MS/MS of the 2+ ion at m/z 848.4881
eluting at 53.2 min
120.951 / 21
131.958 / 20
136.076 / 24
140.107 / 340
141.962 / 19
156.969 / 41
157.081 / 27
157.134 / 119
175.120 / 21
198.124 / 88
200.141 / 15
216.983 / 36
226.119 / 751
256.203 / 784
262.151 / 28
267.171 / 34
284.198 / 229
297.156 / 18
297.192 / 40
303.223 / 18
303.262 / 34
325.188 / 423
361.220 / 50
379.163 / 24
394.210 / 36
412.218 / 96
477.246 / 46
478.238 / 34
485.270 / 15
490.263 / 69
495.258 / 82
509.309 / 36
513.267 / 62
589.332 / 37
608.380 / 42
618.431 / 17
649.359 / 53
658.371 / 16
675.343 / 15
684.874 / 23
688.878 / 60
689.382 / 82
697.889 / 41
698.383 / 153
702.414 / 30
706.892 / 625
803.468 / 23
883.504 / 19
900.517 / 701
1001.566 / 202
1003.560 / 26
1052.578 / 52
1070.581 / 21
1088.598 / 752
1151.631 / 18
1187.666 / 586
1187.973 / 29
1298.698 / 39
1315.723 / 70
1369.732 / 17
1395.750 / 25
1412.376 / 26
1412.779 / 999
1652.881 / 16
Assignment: K(+56.03)VPQVSTPTLVEVSR (90%)
Modified residues: propionylation on K1 | Precursor error: +2.9 ppm | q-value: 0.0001 | Observed mass: 1694.962 Da | Stretches of unproven order: K1-V2
Peak identities:
a1	157.134
y1	175.120
internal PQ-CO	198.124
internal PQ	226.119
a2	256.203
y2	262.151
b2-NH3	267.171
b2	284.198
internal VPQ	325.188
y3	361.220
internal PQVS	412.218
y4	490.263
b4	509.309
internal PQVST	513.267
y5	589.332
b5	608.380
y12-H2O²⁺	649.359
y12²⁺	658.371
y13-H2O²⁺	697.889
y13-NH3²⁺	698.383
y6	702.414
y13²⁺	706.892
y7	803.468
y8	900.517
y9	1001.566
y10-H2O	1070.581
y10	1088.598
y11	1187.666
y12-NH3	1298.698
y12	1315.723
y13-NH3	1395.750
y13	1412.779

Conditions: Source species: Homo sapiens. enzyme=trypsin. Setup: Q Exactive HF, HCD.